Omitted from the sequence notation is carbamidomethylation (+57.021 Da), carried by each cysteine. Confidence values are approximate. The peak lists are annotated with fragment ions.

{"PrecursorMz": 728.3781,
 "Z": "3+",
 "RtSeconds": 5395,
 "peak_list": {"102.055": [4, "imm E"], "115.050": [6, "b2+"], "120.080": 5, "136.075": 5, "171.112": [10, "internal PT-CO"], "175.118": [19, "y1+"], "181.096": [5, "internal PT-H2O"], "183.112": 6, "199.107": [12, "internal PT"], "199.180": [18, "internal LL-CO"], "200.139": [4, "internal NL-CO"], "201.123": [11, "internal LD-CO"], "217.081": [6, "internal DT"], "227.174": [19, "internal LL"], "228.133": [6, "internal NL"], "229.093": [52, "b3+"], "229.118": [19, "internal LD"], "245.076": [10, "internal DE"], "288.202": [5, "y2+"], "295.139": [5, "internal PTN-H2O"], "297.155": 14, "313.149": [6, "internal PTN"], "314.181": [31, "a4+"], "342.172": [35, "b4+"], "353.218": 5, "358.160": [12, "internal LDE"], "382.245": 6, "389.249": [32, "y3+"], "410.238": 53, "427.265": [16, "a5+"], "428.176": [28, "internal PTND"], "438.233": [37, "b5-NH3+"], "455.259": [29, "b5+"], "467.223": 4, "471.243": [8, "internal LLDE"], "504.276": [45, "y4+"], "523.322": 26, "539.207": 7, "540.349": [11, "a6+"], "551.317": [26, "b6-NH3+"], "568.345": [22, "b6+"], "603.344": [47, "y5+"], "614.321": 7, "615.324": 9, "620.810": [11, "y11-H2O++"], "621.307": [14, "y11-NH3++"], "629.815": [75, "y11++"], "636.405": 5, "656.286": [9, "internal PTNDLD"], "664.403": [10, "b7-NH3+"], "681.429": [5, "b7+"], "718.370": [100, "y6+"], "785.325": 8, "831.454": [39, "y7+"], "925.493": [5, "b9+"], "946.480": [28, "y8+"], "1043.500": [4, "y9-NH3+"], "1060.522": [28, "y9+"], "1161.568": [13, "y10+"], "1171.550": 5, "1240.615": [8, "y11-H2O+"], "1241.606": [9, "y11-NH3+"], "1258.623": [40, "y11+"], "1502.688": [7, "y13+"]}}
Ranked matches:
  GGNLLLLDEPTNDLDVDTLR (confident)
PTMs: none
Chemical formula: C93H155N25O35
Calculated mass: 2182.1117 Da
Mass error: +0.3 ppm
Share of listed intensity explained: 86%
Bonds covered: 17 of 19
From protein: ABC transporter domain-containing protein (AXG93_531s1170, A0A176VP08)
Measured neutral mass: 2182.112 Da
Residues whose order the peaks leave open: D8-E9

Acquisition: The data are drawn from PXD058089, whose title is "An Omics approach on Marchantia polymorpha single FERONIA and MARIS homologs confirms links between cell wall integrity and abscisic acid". Species sampled: Marchantia polymorpha. Sample details: run type: fraction series; material: thallus with rhizoids; pooled conditions: Tak-1, Tak-2, Mpfer-1, Mpmri-1; extract: strong cation exchange fractionation; fraction: SCX fraction 5. The protease used was trypsin. Peptides were fragmented with HCD and the spectra were recorded on Q Exactive Plus.